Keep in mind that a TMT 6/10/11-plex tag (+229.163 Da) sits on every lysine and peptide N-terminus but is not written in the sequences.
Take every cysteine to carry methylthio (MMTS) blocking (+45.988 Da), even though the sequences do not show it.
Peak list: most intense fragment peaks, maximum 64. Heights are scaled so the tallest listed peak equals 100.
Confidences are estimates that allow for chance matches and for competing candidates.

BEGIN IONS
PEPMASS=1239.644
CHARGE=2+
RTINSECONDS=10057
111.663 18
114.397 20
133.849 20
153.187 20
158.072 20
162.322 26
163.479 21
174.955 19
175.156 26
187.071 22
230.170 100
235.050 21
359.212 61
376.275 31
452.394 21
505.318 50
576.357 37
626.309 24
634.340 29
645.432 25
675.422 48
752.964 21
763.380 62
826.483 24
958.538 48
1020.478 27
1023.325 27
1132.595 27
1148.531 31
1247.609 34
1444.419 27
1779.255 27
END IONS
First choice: EFQEAGEQVVSSPADVAEK
Confidence: near certain
Mods: only the fixed ones; Intensity explained: 60%; Protein match: 3-hydroxyisobutyrate dehydrogenase, mitochondrial (HIBADH, A0A5F9D3W0); Position in protein: 77-95; Precursor neutral mass: 2477.273 Da
Identified fragments: y1 (376.275), y2 (505.318), y3 (576.357), y4 (675.422), y7 (958.538), y9 (1132.595), b1 (359.212), b3 (634.340), b4 (763.380), b7 (1020.478), b8 (1148.531), b9 (1247.609), internal GE (187.071), intact tag (230.170)

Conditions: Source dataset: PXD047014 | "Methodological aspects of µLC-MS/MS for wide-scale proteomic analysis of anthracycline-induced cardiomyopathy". Organism(s): Oryctolagus cuniculus. Sample conditions: strain: New Zealand White; material: left ventricular myocardium; tmt channels: daunorubicin-treated and saline control, 3 animals each. Digested with trypsin. Data were collected with HCD fragmentation on Q Exactive.